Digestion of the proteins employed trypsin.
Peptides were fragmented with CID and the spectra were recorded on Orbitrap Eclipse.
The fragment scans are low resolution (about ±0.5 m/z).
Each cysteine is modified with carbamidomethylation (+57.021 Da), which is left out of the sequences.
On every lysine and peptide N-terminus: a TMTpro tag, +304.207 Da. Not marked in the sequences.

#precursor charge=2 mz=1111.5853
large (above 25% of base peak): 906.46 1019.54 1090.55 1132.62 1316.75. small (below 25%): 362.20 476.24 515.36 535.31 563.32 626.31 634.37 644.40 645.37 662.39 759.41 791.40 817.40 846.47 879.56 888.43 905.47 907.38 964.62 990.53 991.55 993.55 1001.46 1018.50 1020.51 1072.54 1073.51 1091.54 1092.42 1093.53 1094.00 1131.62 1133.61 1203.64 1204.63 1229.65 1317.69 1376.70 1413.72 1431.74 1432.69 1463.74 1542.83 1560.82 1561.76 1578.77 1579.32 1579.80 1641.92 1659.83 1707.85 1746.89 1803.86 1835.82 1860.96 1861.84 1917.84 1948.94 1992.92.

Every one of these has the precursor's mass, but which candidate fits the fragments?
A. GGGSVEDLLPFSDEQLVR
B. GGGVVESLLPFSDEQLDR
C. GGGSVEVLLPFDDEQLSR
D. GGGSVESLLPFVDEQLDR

A.

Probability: 99%
Ion assignments: 362.20 is b1 | 476.24 is b3 | 515.36 is y4 | 563.32 is b4 | 644.40 is y5 or b5-H2O | 662.39 is b5 | 759.41 is y6 | 791.40 is b6 | 846.47 is y7 | 888.43 is b7-H2O | 906.46 is b7 | 907.38 is b7 13C | 993.55 is y8 | 1019.54 is b8 | 1020.51 is b8 13C | 1072.54 is y9-H2O | 1073.51 is y9-NH3 | 1090.55 is y9 | 1091.54 is y9 13C | 1132.62 is b9 | 1133.61 is b9 13C | 1203.64 is y10 | 1204.63 is y10 13C | 1229.65 is b10 | 1316.75 is y11 | 1317.69 is y11 13C | 1376.70 is b11 | 1413.72 is y12-H2O | 1431.74 is y12 | 1432.69 is y12 13C | 1463.74 is b12 | 1542.83 is y13-H2O | 1560.82 is y13 | 1561.76 is y13 13C | 1578.77 is b13 | 1659.83 is y14 | 1707.85 is b14 | 1746.89 is y15 | 1803.86 is y16 | 1835.82 is b15 | 1860.96 is y17 | 1861.84 is y17 13C | 1948.94 is b16